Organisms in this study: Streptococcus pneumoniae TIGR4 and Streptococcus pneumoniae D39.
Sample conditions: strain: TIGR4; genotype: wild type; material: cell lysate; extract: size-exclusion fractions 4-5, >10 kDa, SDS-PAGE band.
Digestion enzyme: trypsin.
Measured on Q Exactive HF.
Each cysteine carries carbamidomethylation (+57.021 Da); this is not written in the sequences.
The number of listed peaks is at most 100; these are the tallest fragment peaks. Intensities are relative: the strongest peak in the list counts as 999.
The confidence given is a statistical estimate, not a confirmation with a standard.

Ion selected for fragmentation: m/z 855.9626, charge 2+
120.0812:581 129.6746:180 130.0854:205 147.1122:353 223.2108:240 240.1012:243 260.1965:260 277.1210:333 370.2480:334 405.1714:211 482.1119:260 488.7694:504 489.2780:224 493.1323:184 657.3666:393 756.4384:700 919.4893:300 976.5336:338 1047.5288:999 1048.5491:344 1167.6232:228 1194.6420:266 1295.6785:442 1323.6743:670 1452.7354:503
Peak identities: immonium F at 120.0812, y1-NH3 at 130.0854, y1 at 147.1122, y2 at 260.1965, internal-FE at 277.1210, y3-H2O at 370.2480, b10 2+ at 488.7694, b7 at 657.3666, b8 at 756.4384, b9 at 919.4893, b10 at 976.5336, y10 at 1167.6232, b12 at 1194.6420, a13 at 1295.6785, b13 at 1323.6743
Best candidate: RGTAASIVYGAFEQIK (99%)
Mods: none
Elemental formula: C77H123N21O23
Calculated monoisotopic mass: 1709.9101 Da
Bond coverage: 9 of 15
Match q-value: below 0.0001
Taxon: Streptococcus pneumoniae
Order not fixed by the main ion series: R1-S6, A11-F12